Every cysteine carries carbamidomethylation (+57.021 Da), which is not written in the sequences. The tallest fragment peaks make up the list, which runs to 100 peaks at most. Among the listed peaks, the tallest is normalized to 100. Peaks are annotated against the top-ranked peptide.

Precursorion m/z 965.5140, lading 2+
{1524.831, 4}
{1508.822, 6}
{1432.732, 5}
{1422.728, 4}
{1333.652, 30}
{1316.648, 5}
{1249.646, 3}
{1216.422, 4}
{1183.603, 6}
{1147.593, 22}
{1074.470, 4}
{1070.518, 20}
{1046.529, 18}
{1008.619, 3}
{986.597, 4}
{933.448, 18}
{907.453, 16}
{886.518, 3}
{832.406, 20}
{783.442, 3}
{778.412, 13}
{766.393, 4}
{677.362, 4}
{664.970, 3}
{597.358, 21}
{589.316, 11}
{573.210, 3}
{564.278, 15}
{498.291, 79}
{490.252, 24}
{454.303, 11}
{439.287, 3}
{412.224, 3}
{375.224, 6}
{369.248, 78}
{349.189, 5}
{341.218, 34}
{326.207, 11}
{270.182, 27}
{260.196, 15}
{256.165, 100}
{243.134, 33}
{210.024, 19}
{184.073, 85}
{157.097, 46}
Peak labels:
m/z 260.196: y_2 +LK
m/z 375.224: y_3 +D
m/z 490.252: y_4 +D
m/z 589.316: y_5 +V
m/z 832.406: y_7 +NE
m/z 933.448: y_8 +T
m/z 1046.529: y_9 +L
m/z 1147.593: y_10 +T
m/z 1333.652: y_11 +W
m/z 1432.732: y_12 +V
m/z 157.097: b_1 +(+43.01)-L
m/z 256.165: b_2 +V
m/z 369.248: b_3 +L
m/z 498.291: b_4 +E
m/z 597.358: b_5 +V
m/z 783.442: b_6 +W
m/z 1316.648: y_11-NH3
m/z 243.134: int. LE
First choice: (+43.01)-LVLEVWTLTNEVDDLK, probability 90%
Chemical formula: C87H140N20O29
Theoretical neutral mass: 1929.0095 Da
Cleavages seen: 13 of 15
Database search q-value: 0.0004
Protein's organism: Salmo salar

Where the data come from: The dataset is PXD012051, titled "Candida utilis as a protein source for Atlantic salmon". Species of origin: Salmo salar. Recorded for this sample: material: blood plasma. Protein digestion was performed with trypsin. Instrument of acquisition: Q Exactive.